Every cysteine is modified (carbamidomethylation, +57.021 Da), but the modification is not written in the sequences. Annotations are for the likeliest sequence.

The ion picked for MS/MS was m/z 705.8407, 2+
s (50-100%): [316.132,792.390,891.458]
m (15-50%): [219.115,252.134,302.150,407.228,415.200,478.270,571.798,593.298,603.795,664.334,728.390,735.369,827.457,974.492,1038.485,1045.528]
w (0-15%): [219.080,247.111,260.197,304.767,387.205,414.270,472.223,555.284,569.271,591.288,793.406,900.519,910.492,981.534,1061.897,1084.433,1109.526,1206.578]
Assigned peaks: 260.197 y2, 407.228 y3, 478.270 y4, 593.298 y5, 664.334 y6, 735.369 y7, 792.390 y8, 891.458 y9, 1038.485 y10, 1109.526 y11, 1206.578 y12, 603.795 y12^2, 302.150 b3, 414.270 y4-64, 728.390 y8-64, 827.457 y9-64, 974.492 y10-64, 1045.528 y11-64, 571.798 y12-64^2, 219.080 int AM(ox), 219.115 int M(ox)V-28, 247.111 int M(ox)V, 316.132 int PAM(ox), 415.200 int PAM(ox)V, 472.223 int PAM(ox)VG
Proposed peptide: GFPAM(ox)VGAADAM(ox)LK
Conf.: 99%
Could also be: none found
PTMs: oxidation on M5 and oxidation on M12; Precursor mass error: -1.0 ppm; Matched intensity: 85%; Bonds covered: 11 of 13; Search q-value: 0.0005; Measured neutral mass: 1409.667 Da

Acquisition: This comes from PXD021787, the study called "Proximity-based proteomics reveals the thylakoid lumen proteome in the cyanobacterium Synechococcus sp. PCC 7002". Species in the dataset: Synechococcus sp. and Picosynechococcus sp. PCC 7002. The proteins were cleaved with trypsin. Data acquired on Q Exactive HF-X. Processing: isotope clusters collapsed and converted to charge 1; other peaks left as measured.